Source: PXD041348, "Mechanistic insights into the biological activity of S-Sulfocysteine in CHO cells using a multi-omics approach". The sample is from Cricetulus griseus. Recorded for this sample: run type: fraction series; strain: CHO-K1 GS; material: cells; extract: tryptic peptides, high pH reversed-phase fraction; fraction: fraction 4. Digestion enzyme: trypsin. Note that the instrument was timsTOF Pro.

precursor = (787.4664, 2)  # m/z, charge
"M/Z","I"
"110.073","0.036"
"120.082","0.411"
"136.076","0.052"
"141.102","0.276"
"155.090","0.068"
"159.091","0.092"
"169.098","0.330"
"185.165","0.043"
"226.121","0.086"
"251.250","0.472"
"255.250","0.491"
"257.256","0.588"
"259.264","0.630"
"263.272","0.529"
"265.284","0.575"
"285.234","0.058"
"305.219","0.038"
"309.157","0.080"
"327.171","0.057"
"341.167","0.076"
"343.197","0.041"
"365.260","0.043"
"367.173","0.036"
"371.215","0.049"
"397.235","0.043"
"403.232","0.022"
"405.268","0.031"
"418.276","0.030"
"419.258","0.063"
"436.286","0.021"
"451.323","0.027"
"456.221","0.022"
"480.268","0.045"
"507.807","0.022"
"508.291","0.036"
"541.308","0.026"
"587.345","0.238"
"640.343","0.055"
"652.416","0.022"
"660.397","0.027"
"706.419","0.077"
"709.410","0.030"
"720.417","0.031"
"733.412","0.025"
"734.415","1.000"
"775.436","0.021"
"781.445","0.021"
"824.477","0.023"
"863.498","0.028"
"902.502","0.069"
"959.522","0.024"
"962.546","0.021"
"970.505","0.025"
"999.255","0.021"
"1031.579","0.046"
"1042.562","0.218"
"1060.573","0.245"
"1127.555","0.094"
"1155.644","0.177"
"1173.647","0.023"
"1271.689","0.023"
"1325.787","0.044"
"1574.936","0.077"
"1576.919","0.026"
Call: [TMTpro]-NPAFPAGTIVVAL, firm, 99%
PTMs: a TMTpro tag on the N-terminus; Theoretical neutral mass: 1572.9200 Da; Intensity explained: 31%; Backbone bonds with an ion: 7 of 12; Observed mass: 1572.918 Da; Peptide ends: one end was not made by the enzyme; Residues whose order the peaks leave open: P2-A3, P5-A6, V10-L13
Explained peaks: 120.082 -> imm(F), 343.197 -> internal AGTI, 419.258 -> b1, 587.345 -> b3, 706.419 -> a4, 734.415 -> b4, 902.502 -> b6, 959.522 -> b7, 1042.562 -> b8-H2O, 1060.573 -> b8, 1155.644 -> b9-H2O, 1173.647 -> b9